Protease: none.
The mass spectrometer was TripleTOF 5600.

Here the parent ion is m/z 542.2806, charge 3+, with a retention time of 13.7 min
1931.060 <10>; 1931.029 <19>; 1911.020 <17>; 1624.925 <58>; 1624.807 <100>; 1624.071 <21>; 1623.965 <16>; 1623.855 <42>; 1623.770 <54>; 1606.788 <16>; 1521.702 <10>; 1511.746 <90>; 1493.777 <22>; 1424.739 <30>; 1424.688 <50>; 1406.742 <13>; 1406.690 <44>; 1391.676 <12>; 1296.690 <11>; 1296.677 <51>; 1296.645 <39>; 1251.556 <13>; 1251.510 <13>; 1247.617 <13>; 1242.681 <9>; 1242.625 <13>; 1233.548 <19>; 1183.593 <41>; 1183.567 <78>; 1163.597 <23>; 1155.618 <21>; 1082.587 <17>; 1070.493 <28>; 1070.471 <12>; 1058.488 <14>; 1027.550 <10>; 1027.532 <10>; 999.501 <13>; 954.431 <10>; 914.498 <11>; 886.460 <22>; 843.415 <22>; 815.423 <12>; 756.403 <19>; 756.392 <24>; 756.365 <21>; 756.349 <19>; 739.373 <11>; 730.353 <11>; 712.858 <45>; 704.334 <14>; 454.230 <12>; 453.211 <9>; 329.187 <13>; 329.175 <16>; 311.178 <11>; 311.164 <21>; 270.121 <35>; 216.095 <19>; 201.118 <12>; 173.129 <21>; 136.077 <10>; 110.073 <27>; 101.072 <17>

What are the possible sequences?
{"LSQILSDREEIAHN": "confident"}

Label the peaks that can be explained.
101.072 [imm. Q], 110.073 [imm. H], 173.129 [a2], 201.118 [b2], 270.121 [y2], 311.178 [b3-H2O], 329.187 [b3], 454.230 [y4], 704.334 [y12-NH3++], 712.858 [y12++], 739.373 [b7-H2O], 756.365 [y13++], 1070.493 [y9], 1183.567 [y10], 1296.645 [y11], 1406.690 [y12-H2O], 1424.688 [y12], 1493.777 [y13-H2O], 1511.746 [y13], 1624.807 [p]

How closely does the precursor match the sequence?
Against the calculated m/z of 542.2812, the error is -1.0 ppm.

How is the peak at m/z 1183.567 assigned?
m/z 1183.567 is y10: the last 10 residues (LSDREEIAHN), charge 1+.

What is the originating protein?
Stomatin (STOM, P27105), residues 160 to 173.

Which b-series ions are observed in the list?
b2 and b3.